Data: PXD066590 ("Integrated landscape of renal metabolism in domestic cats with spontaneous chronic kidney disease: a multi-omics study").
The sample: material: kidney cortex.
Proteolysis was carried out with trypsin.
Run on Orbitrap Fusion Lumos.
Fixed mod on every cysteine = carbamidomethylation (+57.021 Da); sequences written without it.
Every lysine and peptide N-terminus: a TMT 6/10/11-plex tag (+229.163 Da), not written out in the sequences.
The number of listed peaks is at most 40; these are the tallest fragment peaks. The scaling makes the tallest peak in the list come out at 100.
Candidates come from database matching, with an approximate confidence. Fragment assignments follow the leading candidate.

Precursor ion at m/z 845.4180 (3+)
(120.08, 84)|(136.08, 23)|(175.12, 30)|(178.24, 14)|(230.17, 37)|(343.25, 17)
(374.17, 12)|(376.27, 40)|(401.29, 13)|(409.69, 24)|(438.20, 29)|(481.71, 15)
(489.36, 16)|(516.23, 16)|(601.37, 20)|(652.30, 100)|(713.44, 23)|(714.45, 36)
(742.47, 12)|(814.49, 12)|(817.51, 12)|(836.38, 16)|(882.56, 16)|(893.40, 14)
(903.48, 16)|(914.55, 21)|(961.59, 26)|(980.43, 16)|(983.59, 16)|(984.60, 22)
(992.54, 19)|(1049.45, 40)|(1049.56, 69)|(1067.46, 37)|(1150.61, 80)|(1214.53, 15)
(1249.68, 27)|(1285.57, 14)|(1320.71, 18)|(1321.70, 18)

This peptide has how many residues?
Peptide length = 21 residues.

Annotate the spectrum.
y1 +R at 175.12, y3 +IL at 401.29, y5 +AE at 601.37, y6 +L at 714.45, y8 +YD at 992.54, y9 +G at 1049.56, y10 +T at 1150.61, y11 +V at 1249.68, y12 +A at 1320.71, b3 +FCD at 652.30, b5 +PS at 836.38, b6 +G at 893.40, b7 +S at 980.43, b8 +S at 1067.46, b9 +F at 1214.53, b10 +A at 1285.57, b8-H2O at 1049.45, immonium F at 120.08, immonium Y at 136.08, intact tag at 230.17, y12+i at 1321.70

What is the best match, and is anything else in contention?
{"FCDPSGSSFAVTGYDLAEILR": "99%"}

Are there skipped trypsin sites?
Zero.

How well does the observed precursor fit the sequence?
Theory gives m/z 845.4193; the error is then -1.6 ppm.

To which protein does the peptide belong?
WD repeat-containing protein 54 beta-propeller domain-containing protein (WDR54, A0ABI7YEN1), residues 344 to 364.